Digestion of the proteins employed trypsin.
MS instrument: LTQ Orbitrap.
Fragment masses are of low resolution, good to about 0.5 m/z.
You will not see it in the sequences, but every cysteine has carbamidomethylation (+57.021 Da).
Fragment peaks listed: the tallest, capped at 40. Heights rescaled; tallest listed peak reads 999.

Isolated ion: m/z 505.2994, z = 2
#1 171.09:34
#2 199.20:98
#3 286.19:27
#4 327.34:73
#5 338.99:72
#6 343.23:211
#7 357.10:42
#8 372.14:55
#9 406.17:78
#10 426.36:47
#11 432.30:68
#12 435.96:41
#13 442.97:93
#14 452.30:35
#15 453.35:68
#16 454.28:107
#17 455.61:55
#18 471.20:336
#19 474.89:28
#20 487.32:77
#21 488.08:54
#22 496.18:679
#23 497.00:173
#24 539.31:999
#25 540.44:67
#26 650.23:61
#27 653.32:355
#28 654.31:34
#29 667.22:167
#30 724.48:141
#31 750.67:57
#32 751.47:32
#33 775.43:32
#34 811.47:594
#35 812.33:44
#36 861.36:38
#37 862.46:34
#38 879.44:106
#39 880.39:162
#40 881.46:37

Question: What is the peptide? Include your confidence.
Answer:
#1 VVSANPVPAR	0.99

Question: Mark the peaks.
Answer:
ion	m/z
y5	539.31
p-H2O(2+)	496.18
y8	811.47
y6	653.32
b5	471.20
y3	343.23
b7	667.22
y7	724.48
b5-NH3	454.28
b2	199.20
y6(2+)	327.34
b5-H2O	453.35
y5 M+1	540.44
b7-NH3	650.23
y8 M+1	812.33
b4	357.10
y6 M+1	654.31
a2	171.09
b3	286.19

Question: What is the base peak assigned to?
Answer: That's y5 at m/z 539.31, in other words the last 5 residues (PVPAR), charge 1+.

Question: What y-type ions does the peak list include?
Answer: y3, y5, y6, y7 and y8.

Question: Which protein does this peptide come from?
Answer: Os05g0244600 protein (Os05g0244600, Q0DJP7), residues 67 to 76 (shared; other genes: 1).